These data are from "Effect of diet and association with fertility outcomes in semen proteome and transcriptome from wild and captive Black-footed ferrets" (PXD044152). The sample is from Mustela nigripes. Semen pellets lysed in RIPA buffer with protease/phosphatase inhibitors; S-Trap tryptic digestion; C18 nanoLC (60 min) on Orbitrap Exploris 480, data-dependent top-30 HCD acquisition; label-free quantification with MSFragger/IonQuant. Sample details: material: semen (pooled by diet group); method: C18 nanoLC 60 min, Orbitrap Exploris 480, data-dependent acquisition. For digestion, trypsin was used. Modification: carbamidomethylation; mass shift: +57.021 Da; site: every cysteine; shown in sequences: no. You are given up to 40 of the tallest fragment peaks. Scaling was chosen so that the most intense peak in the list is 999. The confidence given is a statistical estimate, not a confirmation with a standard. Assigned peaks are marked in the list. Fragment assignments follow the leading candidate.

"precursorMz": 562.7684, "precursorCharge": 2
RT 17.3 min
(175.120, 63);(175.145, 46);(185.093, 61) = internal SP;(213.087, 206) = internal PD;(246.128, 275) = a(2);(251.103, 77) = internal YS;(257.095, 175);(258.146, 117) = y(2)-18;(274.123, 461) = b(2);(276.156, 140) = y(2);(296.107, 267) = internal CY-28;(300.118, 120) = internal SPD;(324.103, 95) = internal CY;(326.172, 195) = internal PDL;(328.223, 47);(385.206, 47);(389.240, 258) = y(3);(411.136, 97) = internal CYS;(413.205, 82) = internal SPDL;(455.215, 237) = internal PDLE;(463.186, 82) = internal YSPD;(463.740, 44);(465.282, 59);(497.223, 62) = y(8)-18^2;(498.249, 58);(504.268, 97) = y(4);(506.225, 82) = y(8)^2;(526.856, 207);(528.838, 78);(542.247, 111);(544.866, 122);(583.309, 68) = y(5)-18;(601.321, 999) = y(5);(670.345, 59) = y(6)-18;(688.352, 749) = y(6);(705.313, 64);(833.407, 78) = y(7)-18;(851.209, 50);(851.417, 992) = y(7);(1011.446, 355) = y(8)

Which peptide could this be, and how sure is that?
LCYSPDLEK
P(correct): 0.99

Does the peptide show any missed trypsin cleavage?
Zero.